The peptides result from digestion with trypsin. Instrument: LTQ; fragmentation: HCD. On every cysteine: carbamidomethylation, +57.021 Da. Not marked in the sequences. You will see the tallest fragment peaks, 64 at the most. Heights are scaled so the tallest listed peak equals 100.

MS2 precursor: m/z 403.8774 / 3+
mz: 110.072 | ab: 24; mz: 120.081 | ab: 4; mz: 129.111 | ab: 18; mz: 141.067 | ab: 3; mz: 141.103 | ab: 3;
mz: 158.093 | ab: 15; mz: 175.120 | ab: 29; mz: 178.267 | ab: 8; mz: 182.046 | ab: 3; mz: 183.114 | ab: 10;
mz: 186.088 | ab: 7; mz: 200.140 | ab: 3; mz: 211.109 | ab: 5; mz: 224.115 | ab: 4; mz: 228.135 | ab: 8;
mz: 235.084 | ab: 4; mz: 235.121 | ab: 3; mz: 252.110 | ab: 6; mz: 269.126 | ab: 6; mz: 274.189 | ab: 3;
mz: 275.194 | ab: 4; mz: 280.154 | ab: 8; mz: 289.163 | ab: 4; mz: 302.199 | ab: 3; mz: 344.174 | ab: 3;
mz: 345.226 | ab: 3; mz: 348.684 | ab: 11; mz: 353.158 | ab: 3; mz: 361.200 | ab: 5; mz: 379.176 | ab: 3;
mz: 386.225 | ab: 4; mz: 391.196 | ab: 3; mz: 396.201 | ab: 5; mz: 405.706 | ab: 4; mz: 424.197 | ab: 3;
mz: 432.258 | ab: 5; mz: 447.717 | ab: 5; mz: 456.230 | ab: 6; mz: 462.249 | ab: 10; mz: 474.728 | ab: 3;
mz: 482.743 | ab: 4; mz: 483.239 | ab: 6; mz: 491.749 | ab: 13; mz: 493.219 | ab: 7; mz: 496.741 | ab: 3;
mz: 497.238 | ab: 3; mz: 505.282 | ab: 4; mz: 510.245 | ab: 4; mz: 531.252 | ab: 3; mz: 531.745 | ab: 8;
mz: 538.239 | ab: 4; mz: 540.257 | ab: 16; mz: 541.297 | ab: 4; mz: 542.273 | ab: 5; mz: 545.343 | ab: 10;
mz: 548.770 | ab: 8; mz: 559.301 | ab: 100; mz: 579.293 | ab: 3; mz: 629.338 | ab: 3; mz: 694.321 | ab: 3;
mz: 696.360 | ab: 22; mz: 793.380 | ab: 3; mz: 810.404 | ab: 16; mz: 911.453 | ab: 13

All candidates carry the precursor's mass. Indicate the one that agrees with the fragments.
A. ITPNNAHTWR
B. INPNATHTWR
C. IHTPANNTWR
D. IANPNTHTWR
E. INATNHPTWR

It's E: INATNHPTWR.

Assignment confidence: near certain, 99%
Peak assignments: imm H (110.07); y1-NH3 (158.09); y1 (175.12); NA internal (186.09); a2 (200.14); b2-NH3 (211.11); NH-CO internal (224.12); b2 (228.14); HP internal (235.12); NH internal (252.11); y4 2+ (280.15); y2-NH3 (344.17); y5 2+ (348.68); TNH internal (353.16); y2 (361.20); y6 2+ (405.71); ATNH internal (424.20); y7-NH3 2+ (447.72); y7 2+ (456.23); y3 (462.25); y8-H2O 2+ (482.74); y8-NH3 2+ (483.24); y8 2+ (491.75); b5-NH3 (497.24); y9-NH3 2+ (540.26); y4-NH3 (542.27); y9 2+ (548.77); y4 (559.30); y5 (696.36); y6-NH3 (793.38); y6 (810.40); y7 (911.45)